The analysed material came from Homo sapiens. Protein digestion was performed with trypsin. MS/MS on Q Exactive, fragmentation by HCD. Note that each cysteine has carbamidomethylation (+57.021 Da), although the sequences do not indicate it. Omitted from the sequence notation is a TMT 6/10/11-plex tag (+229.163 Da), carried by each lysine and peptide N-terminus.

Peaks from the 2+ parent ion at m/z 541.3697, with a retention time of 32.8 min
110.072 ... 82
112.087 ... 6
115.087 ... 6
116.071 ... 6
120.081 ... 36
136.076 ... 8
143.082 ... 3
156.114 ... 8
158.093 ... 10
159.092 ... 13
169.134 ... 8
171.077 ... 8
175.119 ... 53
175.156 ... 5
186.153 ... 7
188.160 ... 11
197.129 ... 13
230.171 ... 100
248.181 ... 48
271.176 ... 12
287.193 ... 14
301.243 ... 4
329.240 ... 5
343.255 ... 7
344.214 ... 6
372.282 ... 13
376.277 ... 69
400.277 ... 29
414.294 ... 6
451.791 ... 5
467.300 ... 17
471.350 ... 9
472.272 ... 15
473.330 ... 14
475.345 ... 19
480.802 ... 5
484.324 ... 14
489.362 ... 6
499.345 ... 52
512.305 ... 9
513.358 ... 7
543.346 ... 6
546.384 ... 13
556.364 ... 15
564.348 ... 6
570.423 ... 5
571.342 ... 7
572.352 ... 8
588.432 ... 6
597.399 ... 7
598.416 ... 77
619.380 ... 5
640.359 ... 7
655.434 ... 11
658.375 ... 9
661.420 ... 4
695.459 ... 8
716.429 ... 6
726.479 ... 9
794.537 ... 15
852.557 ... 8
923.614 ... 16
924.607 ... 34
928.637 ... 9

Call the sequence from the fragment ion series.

The 2+ precursor at m/z 541.3697 corresponds to a neutral mass of 1080.725 Da.

b fragments, read from the N-terminus, starting with one proton (1.007):
b1 287.193: +286.186 = G with the terminal +229.16
b2 400.277: +113.084 = L/I
b3 499.345: +99.068 = V
b4 598.416: +99.071 = V
b5 695.459: +97.043 = P
b6 794.537: +99.078 = V
Last b ion to whole peptide (MH+, less water): 269.18 = a gap consistent with L/I + R

What the steps support is GLVVPV[269.18 Da]; they leave the rest open. I and L are not distinguished.

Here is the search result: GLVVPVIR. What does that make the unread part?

269.18 Da is IR, whose residues add up to 269.185.
Its calculated mass is 1080.722 Da, and the precursor gives 1080.725.

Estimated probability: 0.99
Ion assignments: 112.087: R-NH3 immonium, 158.093: y1-NH3+, 175.119: y1+, 230.171: whole tag, 271.176: y2-NH3+, 287.193: b1+, 372.282: a2+, 400.277: b2+, 467.300: y4-NH3+, 471.350: a3+, 484.324: y4+, 499.345: b3+, 570.423: a4+, 598.416: b4+, 695.459: b5+, 794.537: b6+